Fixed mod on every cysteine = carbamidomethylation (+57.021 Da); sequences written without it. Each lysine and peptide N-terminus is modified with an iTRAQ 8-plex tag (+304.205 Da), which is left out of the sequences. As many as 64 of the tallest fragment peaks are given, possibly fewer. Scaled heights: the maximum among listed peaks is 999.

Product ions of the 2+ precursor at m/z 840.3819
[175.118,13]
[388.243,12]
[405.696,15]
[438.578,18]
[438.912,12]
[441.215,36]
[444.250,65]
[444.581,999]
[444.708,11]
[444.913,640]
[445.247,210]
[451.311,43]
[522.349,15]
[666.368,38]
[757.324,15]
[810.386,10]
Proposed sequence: M(ox)AGIDDCYTSAR
Match confidence: 60%
Marked peaks:
[175.118,13] y1
[388.243,12] ?
[405.696,15] ?
[438.578,18] ?
[438.912,12] ?
[441.215,36] ?
[444.250,65] ?
[444.581,999] ?
[444.708,11] ?
[444.913,640] ?
[445.247,210] ?
[451.311,43] ?
[522.349,15] ?
[666.368,38] ?
[757.324,15] y6
[810.386,10] ?

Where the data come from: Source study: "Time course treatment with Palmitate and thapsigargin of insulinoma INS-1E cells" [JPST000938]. Taxonomy: Rattus rattus. Sample details: material: INS-1E insulinoma cells; strain: INS-1E. The digest was prepared with trypsin. Note that the data were acquired on LTQ Orbitrap Velos with HCD fragmentation.